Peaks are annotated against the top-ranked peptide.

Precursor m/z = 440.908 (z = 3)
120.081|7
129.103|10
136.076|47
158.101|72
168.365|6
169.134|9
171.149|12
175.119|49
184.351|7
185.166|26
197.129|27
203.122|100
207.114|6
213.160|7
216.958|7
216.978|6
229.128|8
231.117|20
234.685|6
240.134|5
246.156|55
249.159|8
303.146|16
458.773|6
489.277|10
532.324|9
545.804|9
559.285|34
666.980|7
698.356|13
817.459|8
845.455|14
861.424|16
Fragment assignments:
| m/z | ion |
|---|---|
| 175.119 | y1 +R |
| 246.156 | y2 +A |
| 559.285 | y5 +PSE |
| 545.804 | y9^2 |
| 231.117 | b2 +MV |
| 229.128 | y2-NH3 |
| 698.356 | y6-NH3 |
| 861.424 | y7-NH3 |
| 203.122 | a2 |
| 185.166 | int(VL-CO) |
| 213.160 | int(VL) |
| 532.324 | int(VLYR) |
| 136.076 | immonium Y |
Candidate: MVVLYRPSEAR, 90%
Molecular formula: C58H97N17O16S
Monoisotopic mass: 1319.7020 Da
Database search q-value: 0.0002
From protein: RNA-binding protein (PMI3410, B4F2B1)
Location: 81-91
Observed mass: 1319.702 Da

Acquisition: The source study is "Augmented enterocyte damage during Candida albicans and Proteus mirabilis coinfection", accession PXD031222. Species listed for the study: Candida albicans and Proteus mirabilis HI4320. Sample conditions: strain: HI4320; medium: KBM cell culture medium; treatment: none (unconditioned medium); time: 5 h. enzyme=trypsin. The mass spectrometer was Q Exactive HF.